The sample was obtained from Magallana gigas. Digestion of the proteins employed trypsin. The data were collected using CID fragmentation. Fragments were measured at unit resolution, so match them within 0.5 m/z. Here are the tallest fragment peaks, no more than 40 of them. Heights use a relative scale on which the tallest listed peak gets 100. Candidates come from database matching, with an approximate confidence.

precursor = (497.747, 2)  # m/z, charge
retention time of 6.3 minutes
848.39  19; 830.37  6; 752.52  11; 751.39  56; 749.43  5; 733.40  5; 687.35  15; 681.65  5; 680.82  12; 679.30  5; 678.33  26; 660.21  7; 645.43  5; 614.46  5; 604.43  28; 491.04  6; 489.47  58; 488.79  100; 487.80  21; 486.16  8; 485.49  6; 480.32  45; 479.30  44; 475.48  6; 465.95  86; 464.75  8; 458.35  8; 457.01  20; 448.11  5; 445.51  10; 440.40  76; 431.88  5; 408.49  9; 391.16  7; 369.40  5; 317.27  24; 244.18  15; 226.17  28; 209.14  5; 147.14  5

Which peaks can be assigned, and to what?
{"y1": 147.14, "y3": 317.27, "y6": 604.43, "y7": 751.39, "y8++": 440.40, "b2": 244.18, "b3": 391.16, "b6": 678.33, "b7": 749.43, "b8": 848.39, "y7-H2O": 733.40, "b2-H2O": 226.17, "b6-H2O": 660.21, "b8-H2O": 830.37, "precursor-H2O++": 488.79, "b6 13C": 679.30, "y7 13C": 752.52}

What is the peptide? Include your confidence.
DKM[Oxidation]TADAVK (0.99)